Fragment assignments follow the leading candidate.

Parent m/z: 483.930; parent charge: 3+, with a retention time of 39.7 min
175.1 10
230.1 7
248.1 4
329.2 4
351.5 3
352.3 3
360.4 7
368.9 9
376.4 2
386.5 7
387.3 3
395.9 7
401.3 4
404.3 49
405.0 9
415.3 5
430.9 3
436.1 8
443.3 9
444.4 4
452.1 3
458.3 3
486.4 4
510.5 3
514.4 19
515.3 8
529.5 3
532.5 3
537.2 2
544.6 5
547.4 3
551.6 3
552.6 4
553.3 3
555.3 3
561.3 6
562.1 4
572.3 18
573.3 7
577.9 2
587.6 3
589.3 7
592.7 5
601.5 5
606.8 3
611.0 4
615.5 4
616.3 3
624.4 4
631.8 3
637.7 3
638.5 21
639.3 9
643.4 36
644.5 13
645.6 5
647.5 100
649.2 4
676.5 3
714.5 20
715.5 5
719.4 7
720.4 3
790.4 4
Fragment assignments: 404.3 y7^2 | 643.4 b4 | 638.5 b10^2 | 714.5 b5 | 514.4 b3 | 572.3 y5-17 | 644.5 b4 iso1 | 175.1 y1 | 443.3 b2 | 368.9 y6^2 | 589.3 y5 | 573.3 y5-17 iso1 | 561.3 y10^2 | 715.5 b5 iso1 | 415.3 a2 | 329.2 b1
Candidate peptides: {"(+229.16)-VNAEAFGNSRR": "secure, 99%"}
Mods: a TMT 6/10/11-plex tag on the N-terminus
Formula: C58[13C]4H101N20[15N]O19
Monoisotopic mass: 1448.7687 Da
Matched intensity: 44%
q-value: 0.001
Protein match: Uncharacterized protein (PECAL_3P25720, A0A8J2WZN8)
Protein positions: 49-59
Species: Pelagomonas calceolata
Observed mass: 1448.768 Da

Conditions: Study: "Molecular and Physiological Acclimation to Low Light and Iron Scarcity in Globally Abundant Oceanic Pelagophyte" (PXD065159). The sample was taken from Pelagomonas calceolata. Experimental condition: strain: CCMP1756; material: cells; medium: Aquil synthetic seawater; mixed conditions: iron replete, deplete and resupply at high and low light, day and night, plus pooled reference; fraction: 10. Protein cleavage by trypsin. Instrument: LTQ Orbitrap Velos; fragmentation: CID. Fragment tolerance: 0.5 m/z.